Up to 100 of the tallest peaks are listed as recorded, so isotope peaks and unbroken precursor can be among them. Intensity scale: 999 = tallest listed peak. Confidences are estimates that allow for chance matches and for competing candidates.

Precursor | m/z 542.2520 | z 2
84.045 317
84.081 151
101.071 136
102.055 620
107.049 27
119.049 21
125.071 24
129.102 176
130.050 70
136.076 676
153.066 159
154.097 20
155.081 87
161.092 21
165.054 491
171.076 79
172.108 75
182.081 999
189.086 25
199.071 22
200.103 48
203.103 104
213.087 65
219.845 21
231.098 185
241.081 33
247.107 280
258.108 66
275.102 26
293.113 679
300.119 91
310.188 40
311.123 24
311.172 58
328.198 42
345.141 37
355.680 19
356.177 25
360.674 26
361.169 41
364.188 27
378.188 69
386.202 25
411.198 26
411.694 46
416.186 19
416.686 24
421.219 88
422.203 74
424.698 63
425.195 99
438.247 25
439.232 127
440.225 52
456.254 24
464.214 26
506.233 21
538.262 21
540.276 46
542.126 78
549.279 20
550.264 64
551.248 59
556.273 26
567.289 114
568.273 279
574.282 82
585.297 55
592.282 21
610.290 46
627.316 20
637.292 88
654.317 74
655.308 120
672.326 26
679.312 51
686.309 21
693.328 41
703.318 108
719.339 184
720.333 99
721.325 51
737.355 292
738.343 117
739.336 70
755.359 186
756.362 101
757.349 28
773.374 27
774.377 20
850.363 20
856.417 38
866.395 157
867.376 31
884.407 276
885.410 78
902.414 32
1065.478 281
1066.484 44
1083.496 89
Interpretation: QAKQESTEY - 99%
Modifications: none; Molecular formula: C45H70N12O19; Calculated mass: 1082.4880 Da; Error: +1.3 ppm; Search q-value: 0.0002; Protein's organism: Homo sapiens; Measured neutral mass: 1082.489 Da; Order not fixed by the main ion series: Q1-A2
Explained peaks:
| m/z | ion |
|---|---|
| 84.045 | imm(E-H2O) |
| 84.081 | imm(K-NH3) |
| 101.071 | a1+ |
| 102.055 | imm(E) |
| 136.076 | imm(Y) |
| 161.092 | int ST-CO |
| 171.076 | int ST-H2O |
| 172.108 | a2+ |
| 182.081 | y1+ |
| 189.086 | int ST |
| 200.103 | b2+ |
| 203.103 | int TE-CO |
| 213.087 | int TE-H2O |
| 231.098 | int TE |
| 258.108 | int QE |
| 293.113 | y2-H2O+ |
| 310.188 | b3-H2O+ |
| 311.123 | y2+ |
| 311.172 | b3-NH3+ |
| 328.198 | b3+ |
| 345.141 | int QES |
| 378.188 | b7-H2O++ |
| 386.202 | int KQE |
| 438.247 | b4-H2O+ |
| 439.232 | b4-NH3+ |
| 456.254 | b4+ |
| 567.289 | b5-H2O+ |
| 568.273 | b5-NH3+ |
| 585.297 | b5+ |
| 654.317 | b6-H2O+ |
| 655.308 | b6-NH3+ |
| 672.326 | b6+ |
| 755.359 | b7-H2O+ |
| 756.362 | b7-H2O+ iso1 |
| 773.374 | b7+ |
| 774.377 | b7+ iso1 |
| 866.395 | y7-H2O+ |
| 867.376 | y7-NH3+ |
| 884.407 | y7+ |
| 885.410 | y7+ iso1 |
| 902.414 | b8+ |
| 1083.496 | p+ |

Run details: Derived from Homo sapiens. The sample: extract: MHC class I immunoprecipitated peptides. Undigested sample; no protease applied. Recorded on orbitrap.